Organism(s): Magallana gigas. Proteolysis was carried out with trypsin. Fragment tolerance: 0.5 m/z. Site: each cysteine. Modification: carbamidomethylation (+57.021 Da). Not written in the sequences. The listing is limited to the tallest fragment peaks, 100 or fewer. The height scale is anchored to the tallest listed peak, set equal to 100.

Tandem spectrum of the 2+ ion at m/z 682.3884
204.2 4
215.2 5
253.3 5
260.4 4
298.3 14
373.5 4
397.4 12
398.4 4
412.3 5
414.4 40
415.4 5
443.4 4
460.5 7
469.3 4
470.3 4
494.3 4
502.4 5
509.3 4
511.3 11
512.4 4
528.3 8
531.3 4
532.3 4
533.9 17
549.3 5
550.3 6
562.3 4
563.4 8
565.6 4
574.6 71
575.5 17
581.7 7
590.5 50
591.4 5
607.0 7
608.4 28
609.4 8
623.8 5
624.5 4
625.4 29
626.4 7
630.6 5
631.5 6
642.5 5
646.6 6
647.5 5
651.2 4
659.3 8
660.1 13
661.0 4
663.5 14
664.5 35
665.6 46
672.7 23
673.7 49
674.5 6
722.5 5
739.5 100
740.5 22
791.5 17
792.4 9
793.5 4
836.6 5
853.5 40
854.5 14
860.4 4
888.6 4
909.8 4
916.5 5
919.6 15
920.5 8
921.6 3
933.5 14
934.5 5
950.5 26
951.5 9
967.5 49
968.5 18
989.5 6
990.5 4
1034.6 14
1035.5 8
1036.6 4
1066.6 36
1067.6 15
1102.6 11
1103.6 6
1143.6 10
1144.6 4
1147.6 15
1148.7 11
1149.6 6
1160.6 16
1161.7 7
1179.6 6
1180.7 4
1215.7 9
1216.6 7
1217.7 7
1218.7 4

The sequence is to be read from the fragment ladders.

Converting the precursor at m/z 682.3884 (2+) to neutral mass gives 1362.762 Da.

y series, read from the C-terminus, starting from water plus a proton (19.018):
y2 204.2: +185.2 = perhaps A + N, or G + K/Q (order unknown)
y4 414.4: +210.2 = perhaps L/I + P (order unknown)
y5 528.3: +113.9 = N
y6 642.5: +114.2 = N
y7 739.5: +97.0 = P
y8 853.5: +114.0 = N
y9 967.5: +114.0 = N
y10 1066.6: +99.1 = V
y11 1179.6: +113.0 = L/I
Gap from the last y ion to MH+: 184.2 = perhaps A + L/I, or P + S (order unknown)

b series (read from the N-terminus; start 1.007, a proton):
b? 298.3: +297.3 = perhaps C(+57.02) + H (order unknown)
b? 397.4: +99.1 = V
b? 511.3: +113.9 = N
b? 625.4: +114.1 = N
b? 722.5: +97.1 = P
b? 836.6: +114.1 = N
b? 1160.6: +324.0 = a stretch that the mass alone does not identify
b? 1217.7: +57.1 = G
MH+ - H2O - last b ion: 128.1 = K/Q

Together the steps give {184.2}LVNNPNN{210.2}G(K/Q), with each open stretch written as its mass. L stands for leucine or isoleucine, which have the same mass.

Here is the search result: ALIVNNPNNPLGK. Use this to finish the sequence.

184.2 Da is AL, whose residues add up to 184.121.
210.2 Da is PL, whose residues add up to 210.137.
The peptide's calculated mass is 1362.762 Da.

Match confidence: 99%
Assigned peaks: 204.2 = y2, 298.3 = b3, 397.4 = b4, 398.4 = b4+i, 414.4 = y4, 415.4 = y4+i, 494.3 = b5-NH3, 511.3 = b5, 512.4 = b5+i, 528.3 = y5, 533.9 = y10^2, 590.5 = y11^2, 608.4 = b6-NH3, 609.4 = b6-NH3+i, 625.4 = b6, 626.4 = b6+i, 642.5 = y6, 673.7 = parent-H2O^2, 722.5 = b7, 739.5 = y7, 740.5 = y7+i, 836.6 = b8, 853.5 = y8, 854.5 = y8+i, 933.5 = b9-NH3, 934.5 = b9-NH3+i, 950.5 = b9 or y9-NH3, 967.5 = y9, 968.5 = y9+i, 1066.6 = y10, 1067.6 = y10+i, 1143.6 = b11-NH3, 1144.6 = b11-NH3+i, 1160.6 = b11, 1179.6 = y11, 1180.7 = y11+i, 1217.7 = b12, 1218.7 = b12+i